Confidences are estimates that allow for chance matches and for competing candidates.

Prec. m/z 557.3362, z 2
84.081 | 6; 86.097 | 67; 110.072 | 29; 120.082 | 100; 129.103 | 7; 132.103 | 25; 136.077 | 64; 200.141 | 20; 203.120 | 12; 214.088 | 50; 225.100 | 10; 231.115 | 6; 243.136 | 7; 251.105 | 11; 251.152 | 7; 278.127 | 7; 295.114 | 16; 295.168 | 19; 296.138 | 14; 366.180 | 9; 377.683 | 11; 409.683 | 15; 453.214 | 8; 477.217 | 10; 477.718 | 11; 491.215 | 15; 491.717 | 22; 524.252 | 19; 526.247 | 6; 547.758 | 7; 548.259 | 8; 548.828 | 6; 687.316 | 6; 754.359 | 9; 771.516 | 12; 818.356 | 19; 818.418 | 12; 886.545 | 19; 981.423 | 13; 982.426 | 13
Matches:
1. NLDKRLLEL, 90%
Chemical formula: C49H88N14O15
Monoisotopic mass: 1112.6554 Da
Error: +2.2 ppm
Share of listed intensity explained: 22%
Organism: Homo sapiens
Interpreted peaks: 84.081 is immonium K-17; 86.097 is immonium L/I; 132.103 is y1; 200.141 is a2; 243.136 is y2-18; 548.828 is prec-17(2+); 771.516 is y6; 886.545 is y7

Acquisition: The specimen is from Homo sapiens. Sample conditions: run type: fraction series; strain: SK-N-MC expressing HLA-A*02:01; material: cells; health: Ewing sarcoma; treatment: interferon gamma; dose: 100 IU/mL; time: 24 h; extract: HLA class I peptides (bb7.2 immunoprecipitation); fraction: 5. Data were acquired on peptides that had not been treated with a protease. The spectra come from Orbitrap Fusion, and fragmentation was by HCD.